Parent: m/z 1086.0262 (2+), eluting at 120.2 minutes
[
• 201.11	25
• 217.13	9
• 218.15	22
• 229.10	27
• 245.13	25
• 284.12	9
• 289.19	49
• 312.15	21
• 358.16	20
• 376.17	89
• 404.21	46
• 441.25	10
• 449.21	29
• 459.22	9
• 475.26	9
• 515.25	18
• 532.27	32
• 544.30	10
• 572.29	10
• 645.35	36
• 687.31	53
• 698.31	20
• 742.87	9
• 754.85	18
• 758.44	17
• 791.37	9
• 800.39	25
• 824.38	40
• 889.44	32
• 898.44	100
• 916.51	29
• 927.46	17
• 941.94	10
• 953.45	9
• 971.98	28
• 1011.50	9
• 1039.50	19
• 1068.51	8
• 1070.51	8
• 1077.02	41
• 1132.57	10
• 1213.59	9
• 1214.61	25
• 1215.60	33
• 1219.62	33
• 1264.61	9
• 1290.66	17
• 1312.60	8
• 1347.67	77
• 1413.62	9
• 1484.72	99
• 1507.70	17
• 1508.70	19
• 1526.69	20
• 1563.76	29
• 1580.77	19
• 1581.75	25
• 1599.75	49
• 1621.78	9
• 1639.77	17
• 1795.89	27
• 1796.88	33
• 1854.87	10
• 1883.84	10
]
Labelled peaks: 898.44 = y18 2+, 1484.72 = y15, 376.17 = b3, 1347.67 = y14, 687.31 = b6, 1599.75 = y16, 289.19 = y3, 404.21 = y4, 1077.02 = precursor-H2O 2+, 824.38 = b7, 645.35 = y6, 1219.62 = y12, 1796.88 = y18 13C, 532.27 = y5, 889.44 = y18-H2O 2+, 449.21 = internal PVN[Deamidated]H, 916.51 = y9, 971.98 = y19 2+, 1795.89 = y18, 229.10 = b2, 201.11 = a2, 1581.75 = y16-H2O, 800.39 = y16 2+, 245.13 = internal PF, 218.15 = y2, 312.15 = internal PVN[Deamidated], 698.31 = b14-H2O 2+, 358.16 = b3-H2O, 1526.69 = b15, 1508.70 = b15-H2O, 754.85 = b15-H2O 2+, 515.25 = y5-NH3, 1290.66 = y13, 1639.77 = b16, 758.44 = y7, 941.94 = b18 2+, 1132.57 = y11, 572.29 = b5, 544.30 = a5, 441.25 = internal PFPV, 742.87 = y15 2+, 1011.50 = y20-H2O 2+, 459.22 = internal FPVN[Deamidated], 217.13 = internal PF-CO, 1413.62 = b14, 1621.78 = b16-H2O, 791.37 = y16-H2O 2+
Candidates: {"MPFPVN[Deamidated]HGASSEGTLLQDAAK": "very strong, 99%"}
Molecular formula: C94H147N25O32S | Theoretical neutral mass: 2170.0365 Da | Mass error: +0.6 ppm | Share of listed intensity explained: 85% | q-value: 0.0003 | Precursor neutral mass: 2170.038 Da | Residues the ladder does not order: M1-P2, P4-V5, S11-E12, G13-T14, A20-K21

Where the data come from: Organisms in this study: Macaca mulatta and Rattus norvegicus. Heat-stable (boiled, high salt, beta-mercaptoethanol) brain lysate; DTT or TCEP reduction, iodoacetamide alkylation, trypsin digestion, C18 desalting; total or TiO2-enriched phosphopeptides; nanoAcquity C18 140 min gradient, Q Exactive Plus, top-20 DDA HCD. Conditions of this sample: material: dorsolateral prefrontal cortex; time: 15.5 years of age; age group: young; extract: heat-stable fraction, total lysate (unenriched). Proteolytic enzyme: trypsin.